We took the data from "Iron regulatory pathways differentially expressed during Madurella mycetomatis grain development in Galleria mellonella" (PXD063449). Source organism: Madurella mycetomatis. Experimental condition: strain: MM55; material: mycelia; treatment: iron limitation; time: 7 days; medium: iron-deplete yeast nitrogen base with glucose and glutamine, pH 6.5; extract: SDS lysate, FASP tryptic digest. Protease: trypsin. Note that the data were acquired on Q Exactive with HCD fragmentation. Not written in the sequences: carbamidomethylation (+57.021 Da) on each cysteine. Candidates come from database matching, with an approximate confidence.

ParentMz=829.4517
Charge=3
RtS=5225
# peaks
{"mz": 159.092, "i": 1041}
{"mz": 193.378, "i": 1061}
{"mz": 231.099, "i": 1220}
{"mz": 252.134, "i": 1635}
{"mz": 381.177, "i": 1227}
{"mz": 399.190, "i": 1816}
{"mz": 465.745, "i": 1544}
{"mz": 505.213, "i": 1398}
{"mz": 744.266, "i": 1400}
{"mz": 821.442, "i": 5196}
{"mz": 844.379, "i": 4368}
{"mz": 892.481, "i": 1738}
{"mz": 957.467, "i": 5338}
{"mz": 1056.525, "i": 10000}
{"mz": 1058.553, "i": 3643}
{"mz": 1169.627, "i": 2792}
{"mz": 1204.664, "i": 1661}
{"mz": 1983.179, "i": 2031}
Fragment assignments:
m/z 821.44: y7
m/z 892.48: y8
m/z 1204.66: y12
m/z 844.38: b8
m/z 957.47: b9
m/z 1056.53: b10
m/z 1169.63: b11
m/z 231.10: internal TE
m/z 399.19: internal PATE
Rank 1: DGTRLDADLVILGVGVAPATEYLK (confidence 0.90)
Molecular formula: C111H184N28O36
Calculated monoisotopic mass: 2485.3428 Da
Protein match: Apoptosis-inducing factor 1 (MMYC01_208310, A0A175VVJ6)
Species: Madurella mycetomatis
Order not shown by the fragments: D1-D8, G13-V16, P18-K24